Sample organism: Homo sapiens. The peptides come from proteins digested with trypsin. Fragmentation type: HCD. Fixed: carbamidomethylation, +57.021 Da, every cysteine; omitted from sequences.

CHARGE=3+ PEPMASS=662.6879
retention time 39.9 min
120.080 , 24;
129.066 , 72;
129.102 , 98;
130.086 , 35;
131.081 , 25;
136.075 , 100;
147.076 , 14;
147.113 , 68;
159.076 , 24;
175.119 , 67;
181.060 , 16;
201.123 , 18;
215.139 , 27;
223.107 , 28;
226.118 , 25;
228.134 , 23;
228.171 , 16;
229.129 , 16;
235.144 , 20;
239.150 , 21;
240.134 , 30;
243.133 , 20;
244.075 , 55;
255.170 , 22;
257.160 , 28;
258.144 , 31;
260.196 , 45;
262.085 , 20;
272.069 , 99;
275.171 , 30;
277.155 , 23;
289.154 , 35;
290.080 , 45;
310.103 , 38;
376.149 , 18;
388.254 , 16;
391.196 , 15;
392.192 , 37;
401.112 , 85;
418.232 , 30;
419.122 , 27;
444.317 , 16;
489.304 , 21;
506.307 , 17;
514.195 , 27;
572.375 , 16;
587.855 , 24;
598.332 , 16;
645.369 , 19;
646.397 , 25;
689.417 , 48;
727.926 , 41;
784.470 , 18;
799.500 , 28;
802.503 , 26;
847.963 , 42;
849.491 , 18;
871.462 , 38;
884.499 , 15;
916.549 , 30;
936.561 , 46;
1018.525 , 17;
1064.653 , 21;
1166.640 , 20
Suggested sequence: ECELYVQKHNIQALLK - secure, 99%
PTMs: only the fixed ones
Elemental formula: C88H144N24O26S
Error: +0.7 ppm
From protein: cAMP-dependent protein kinase type I-alpha regulatory subunit (PRKAR1A, P10644)
Protein positions: 17-32
Organism: Homo sapiens
Observed mass: 1985.042 Da
Peak labels: {"y1": 147.113, "y2": 260.196, "y4": 444.317, "y5": 572.375, "y7": 799.500, "y8": 936.561, "y9": 1064.653, "y11^2+": 646.397, "y12^2+": 727.926, "y13^2+": 784.470, "b2": 290.080, "b3": 419.122, "y1-H2O": 129.102, "y1-NH3": 130.086, "b2-H2O": 272.069, "b3-H2O": 401.112, "b4-H2O": 514.195, "a2": 262.085, "YVQ internal": 391.196, "Y immonium": 136.075}